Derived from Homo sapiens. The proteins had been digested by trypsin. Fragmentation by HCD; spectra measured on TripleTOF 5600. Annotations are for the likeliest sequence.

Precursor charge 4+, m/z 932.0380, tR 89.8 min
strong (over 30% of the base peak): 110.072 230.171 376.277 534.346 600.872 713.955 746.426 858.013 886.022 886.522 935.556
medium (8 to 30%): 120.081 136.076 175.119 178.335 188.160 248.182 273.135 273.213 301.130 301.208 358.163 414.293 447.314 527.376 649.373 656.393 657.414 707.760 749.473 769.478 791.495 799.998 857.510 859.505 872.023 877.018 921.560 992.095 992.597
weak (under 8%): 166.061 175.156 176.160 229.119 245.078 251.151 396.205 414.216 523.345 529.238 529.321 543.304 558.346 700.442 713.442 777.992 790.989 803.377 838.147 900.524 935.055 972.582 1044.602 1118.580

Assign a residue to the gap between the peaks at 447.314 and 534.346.
Measured gap 87.032 versus residue mass 87.032: a match to serine (S).

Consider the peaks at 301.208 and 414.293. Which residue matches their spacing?
The spacing of 113.085 matches leucine or isoleucine (L/I), whose residue mass is 113.084.

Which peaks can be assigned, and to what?
mz,ion
376.277,y1
447.314,y2
534.346,y3
649.373,y4
746.426,y5
859.505,y6
301.208,b1
414.293,b2
527.376,b3
600.872,b7²⁺
657.414,b8²⁺
713.955,b9²⁺
749.473,b10²⁺
799.998,b11²⁺
857.510,b12²⁺
886.022,b13²⁺
935.556,b14²⁺
992.095,b15²⁺
790.989,b11-H2O²⁺
877.018,b13-H2O²⁺
273.213,a1
229.119,int DI
245.078,int DE
251.151,int IH
273.135,int HY-CO
301.130,int HY
358.163,int IDE
414.216,int IHY
529.238,int HYID
110.072,imm(H)
136.076,imm(Y)
230.171,intact tag
791.495,b11-H2O²⁺ isotope
858.013,b12²⁺ isotope
886.522,b13²⁺ isotope
992.597,b15²⁺ isotope

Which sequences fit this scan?
[TMT6plex]-AIISNK[TMT6plex]DILATN[Deamidated]GVIHYIDELLIPDSAK[TMT6plex] (very high, 98%)

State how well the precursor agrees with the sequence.
The calculated m/z is 932.0391, so the error is -1.1 ppm.

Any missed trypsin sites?
1, located after K6.

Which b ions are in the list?
b1, b2, b3, b7, b8, b9, b10, b11, b12, b13, b14 and b15.